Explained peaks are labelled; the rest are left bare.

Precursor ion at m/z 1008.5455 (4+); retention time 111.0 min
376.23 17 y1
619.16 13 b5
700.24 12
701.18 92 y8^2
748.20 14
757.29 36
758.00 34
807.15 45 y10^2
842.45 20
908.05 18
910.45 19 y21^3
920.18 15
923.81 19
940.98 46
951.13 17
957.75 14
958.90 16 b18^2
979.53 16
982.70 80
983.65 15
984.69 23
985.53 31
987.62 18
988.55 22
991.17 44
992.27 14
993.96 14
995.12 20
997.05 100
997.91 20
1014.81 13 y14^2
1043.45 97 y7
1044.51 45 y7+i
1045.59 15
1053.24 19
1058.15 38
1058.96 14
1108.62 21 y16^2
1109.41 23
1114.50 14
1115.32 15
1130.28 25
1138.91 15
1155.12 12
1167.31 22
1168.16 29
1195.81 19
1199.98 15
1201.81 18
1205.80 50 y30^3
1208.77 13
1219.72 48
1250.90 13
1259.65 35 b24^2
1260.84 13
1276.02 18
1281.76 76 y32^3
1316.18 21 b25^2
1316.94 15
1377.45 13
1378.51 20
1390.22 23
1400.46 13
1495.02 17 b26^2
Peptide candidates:
1) (ac)-M(ox)DLNSASSVVLQVLTQATSQDTAVLK(tmt)PAEEQLK(tmt) | probable
Modified residues: acetylation on the N-terminus, oxidation on M1, a TMT 6/10/11-plex tag on K26 and a TMT 6/10/11-plex tag on K33; Molecular formula: C168[13C]8H298N42[15N]2O60S; Monoisotopic mass: 4030.1550 Da; Explained intensity: 34%; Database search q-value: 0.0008; From protein: Importin-11 (Ipo11, Q8K2V6); Protein positions: 1-33; Species: Mus musculus; Precursor neutral mass: 4030.153 Da

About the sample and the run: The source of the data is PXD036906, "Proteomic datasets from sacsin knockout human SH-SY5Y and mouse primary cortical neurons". Sample: Mus musculus. Digested with trypsin. Note that fragmentation was by CID. The fragment scans are low resolution (about ±0.5 m/z).